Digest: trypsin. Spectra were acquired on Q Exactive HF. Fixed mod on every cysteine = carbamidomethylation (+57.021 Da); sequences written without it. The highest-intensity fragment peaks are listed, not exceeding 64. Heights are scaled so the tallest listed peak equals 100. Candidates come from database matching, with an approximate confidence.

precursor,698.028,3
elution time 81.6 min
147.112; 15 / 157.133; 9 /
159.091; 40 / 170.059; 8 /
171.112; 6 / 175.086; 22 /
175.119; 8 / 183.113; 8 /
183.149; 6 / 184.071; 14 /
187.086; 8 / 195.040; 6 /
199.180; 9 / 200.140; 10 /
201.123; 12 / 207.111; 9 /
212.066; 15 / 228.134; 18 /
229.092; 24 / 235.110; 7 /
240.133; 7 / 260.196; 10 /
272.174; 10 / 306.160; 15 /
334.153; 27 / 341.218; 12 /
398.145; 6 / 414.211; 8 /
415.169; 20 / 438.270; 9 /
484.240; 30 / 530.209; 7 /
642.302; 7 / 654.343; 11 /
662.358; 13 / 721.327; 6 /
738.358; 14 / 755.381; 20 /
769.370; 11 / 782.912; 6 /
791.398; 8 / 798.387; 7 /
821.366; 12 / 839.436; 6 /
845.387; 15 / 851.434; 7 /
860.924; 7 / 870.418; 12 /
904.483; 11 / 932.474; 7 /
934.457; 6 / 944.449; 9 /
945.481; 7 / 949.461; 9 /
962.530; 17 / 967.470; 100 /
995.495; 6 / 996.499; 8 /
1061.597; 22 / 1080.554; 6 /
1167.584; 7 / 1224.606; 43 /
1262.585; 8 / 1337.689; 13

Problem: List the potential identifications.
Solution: NNWLNLIGSLPTDTDYKK, high

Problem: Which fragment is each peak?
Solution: 147.112 y1, 159.091 imm(W), 171.112 IG internal, 183.113 SL-H2O internal, 200.140 LN-CO internal, 201.123 SL internal, 212.066 b2-NH3, 228.134 LN internal, 229.092 b2, 341.218 LNL internal, 398.145 b3-NH3, 414.211 NWL internal, 415.169 b3, 438.270 y3, 484.240 y8++, 530.209 PTDTD internal, 642.302 b5, 654.343 y5, 738.358 b6-NH3, 755.381 b6, 769.370 y6, 782.912 y14++, 851.434 b7-NH3, 870.418 y7, 949.461 y8-H2O, 967.470 y8, 995.495 b9-NH3, 996.499 b9-NH3 isotope, 1080.554 y9, 1167.584 y10, 1224.606 y11, 1337.689 y12
Probably mixed in: QNLAASFVNGFVNAGFGHDK, charge 3, m/z 698.34; its peaks: 845.387 y8, 944.449 y9, 945.481 b9, 1262.585 y12